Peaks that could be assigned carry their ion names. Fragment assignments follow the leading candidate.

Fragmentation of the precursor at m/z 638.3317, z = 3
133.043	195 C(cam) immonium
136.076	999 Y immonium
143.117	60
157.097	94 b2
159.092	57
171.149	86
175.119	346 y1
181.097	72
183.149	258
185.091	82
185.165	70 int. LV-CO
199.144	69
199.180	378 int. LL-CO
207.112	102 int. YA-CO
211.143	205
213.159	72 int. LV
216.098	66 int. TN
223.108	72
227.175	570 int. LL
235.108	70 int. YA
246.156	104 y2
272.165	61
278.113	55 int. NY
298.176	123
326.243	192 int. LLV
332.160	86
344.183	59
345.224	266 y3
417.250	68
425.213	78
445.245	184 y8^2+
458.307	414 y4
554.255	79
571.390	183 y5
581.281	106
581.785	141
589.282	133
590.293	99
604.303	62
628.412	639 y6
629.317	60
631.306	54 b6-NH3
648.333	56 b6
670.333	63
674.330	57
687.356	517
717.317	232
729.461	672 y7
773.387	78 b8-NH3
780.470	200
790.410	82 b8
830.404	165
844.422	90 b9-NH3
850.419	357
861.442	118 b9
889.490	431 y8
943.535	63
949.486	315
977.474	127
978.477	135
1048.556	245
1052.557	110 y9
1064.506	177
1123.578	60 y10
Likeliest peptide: VGLTNYAAAYC[Carbamidomethyl]TGLLVAR
Reliability: good, 90%
Molecular formula: C85H137N23O25S | Calculated monoisotopic mass: 1911.9877 Da | Precursor error: -7.5 ppm | Backbone bonds with an ion: 12 of 17 | Organism: Aedes aegypti | Neutral mass: 1911.973 Da | Order not fixed by the main ion series: V1-G2, L3-Y6

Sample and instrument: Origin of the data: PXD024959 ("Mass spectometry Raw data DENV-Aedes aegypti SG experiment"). The study covers Aedes aegypti and Dengue virus. Digestion was done with trypsin.